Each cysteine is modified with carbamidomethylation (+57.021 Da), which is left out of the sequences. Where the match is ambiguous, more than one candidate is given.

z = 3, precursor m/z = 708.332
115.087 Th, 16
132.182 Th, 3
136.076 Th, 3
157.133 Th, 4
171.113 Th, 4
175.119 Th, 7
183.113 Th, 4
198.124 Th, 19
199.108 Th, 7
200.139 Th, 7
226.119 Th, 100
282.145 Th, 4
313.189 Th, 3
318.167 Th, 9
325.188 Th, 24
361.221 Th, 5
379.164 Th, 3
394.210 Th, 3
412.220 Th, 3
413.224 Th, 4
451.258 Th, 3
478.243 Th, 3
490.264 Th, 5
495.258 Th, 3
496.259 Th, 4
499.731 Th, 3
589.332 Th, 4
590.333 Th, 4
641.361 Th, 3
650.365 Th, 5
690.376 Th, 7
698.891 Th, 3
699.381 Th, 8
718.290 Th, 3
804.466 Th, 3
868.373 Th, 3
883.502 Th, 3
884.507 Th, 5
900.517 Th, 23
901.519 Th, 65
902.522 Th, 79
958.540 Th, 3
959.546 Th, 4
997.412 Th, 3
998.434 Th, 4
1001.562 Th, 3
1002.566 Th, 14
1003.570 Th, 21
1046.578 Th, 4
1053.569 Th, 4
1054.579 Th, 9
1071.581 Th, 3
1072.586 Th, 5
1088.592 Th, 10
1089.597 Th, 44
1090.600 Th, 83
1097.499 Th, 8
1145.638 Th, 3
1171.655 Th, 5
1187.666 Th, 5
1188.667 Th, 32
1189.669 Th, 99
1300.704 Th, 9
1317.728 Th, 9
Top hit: LAQVLYHDWEAENYDEK, high, 90%
Calculated mass: 2121.9643 Da | Explained intensity: 2% | Bonds covered: 4 of 16 | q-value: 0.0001 | Stretches of unproven order: L1-Q3, V4-Y6, H7-W9, A11-K17
Labelled peaks: a2 157.13; b3 313.19; imm. Y 136.08; y7 868.37; y11++ 718.29; y8 997.41

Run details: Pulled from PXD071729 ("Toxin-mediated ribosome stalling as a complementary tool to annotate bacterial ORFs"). Organism of origin: Mycobacterium tuberculosis H37Rv. enzyme=trypsin. MS/MS acquired on Orbitrap Eclipse.